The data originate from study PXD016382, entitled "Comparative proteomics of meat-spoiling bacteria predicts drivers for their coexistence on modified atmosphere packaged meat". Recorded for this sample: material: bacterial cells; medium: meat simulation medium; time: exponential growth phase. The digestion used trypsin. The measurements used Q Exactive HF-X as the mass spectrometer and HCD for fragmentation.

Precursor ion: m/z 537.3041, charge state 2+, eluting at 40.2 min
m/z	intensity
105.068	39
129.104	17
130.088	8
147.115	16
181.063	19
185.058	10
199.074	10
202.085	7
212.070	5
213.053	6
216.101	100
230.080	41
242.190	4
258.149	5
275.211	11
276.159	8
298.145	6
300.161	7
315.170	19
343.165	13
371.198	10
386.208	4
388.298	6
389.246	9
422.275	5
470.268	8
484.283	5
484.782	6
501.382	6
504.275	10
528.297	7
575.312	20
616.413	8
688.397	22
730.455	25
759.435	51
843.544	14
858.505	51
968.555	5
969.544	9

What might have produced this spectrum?
SQVALADIEK
Certainty: 99%

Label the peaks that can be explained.
147.115 (y1), 276.159 (y2), 389.246 (y3), 504.275 (y4), 575.312 (y5), 688.397 (y6), 759.435 (y7), 858.505 (y8), 216.101 (b2), 315.170 (b3), 386.208 (b4), 129.104 (y1-H2O), 130.088 (y1-NH3), 258.149 (y2-H2O), 968.555 (y9-H2O), 969.544 (y9-NH3), 484.782 (y9-H2O^2), 199.074 (b2-NH3), 298.145 (b3-NH3), 528.297 (prec-H2O^2), 300.161 (int LAD), 371.198 (int ALAD)
Another precursor seems to contribute: DNLNDILKK, charge 2, m/z 536.81; its peaks: 230.080 (b2), 275.211 (y2), 343.165 (b3), 388.298 (y3), 501.382 (y4), 616.413 (y5), 730.455 (y6), 843.544 (y7)